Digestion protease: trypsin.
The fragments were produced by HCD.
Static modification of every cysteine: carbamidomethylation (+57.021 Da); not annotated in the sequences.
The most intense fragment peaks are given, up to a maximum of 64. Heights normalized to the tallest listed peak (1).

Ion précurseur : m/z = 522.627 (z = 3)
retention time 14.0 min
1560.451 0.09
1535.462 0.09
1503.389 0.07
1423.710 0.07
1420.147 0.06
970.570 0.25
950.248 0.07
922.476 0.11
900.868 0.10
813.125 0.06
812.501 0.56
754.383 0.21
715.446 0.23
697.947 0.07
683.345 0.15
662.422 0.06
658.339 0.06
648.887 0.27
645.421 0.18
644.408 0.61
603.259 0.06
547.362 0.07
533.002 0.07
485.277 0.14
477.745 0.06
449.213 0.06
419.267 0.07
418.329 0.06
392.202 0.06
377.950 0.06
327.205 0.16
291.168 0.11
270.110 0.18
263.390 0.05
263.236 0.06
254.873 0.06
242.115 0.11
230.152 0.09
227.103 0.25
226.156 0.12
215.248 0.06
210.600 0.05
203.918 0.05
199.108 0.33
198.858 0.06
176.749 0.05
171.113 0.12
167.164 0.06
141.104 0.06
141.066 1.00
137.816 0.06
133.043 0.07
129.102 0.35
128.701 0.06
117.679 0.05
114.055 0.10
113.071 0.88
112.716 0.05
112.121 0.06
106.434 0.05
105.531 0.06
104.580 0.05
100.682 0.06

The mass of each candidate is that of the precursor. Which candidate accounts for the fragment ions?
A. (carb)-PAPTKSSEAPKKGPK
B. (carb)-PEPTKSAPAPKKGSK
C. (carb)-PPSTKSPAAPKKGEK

B, peptide (carb)-PEPTKSAPAPKKGSK. For the b and y ions, the match counts are 1 for A, 13 for B and 1 for C.

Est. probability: 0.99
Annotated peaks: b_1 (141.066), a_1 (113.071), y_6 (644.408), y_8 (812.501), y_1-H2O (129.102), int. PT (199.108), y_13++ (648.887), int. EP (227.103), y_10 (970.570), y_7 (715.446), b_7 (754.383), b_2 (270.110), int. PTK (327.205), b_6 (683.345), int. PTKSA (485.277), int. PK (226.156), int. PT-CO (171.113), b_9 (922.476), y_3 (291.168), a_2 (242.115), int. TK (230.152), y_5 (547.362), y_4 (419.267)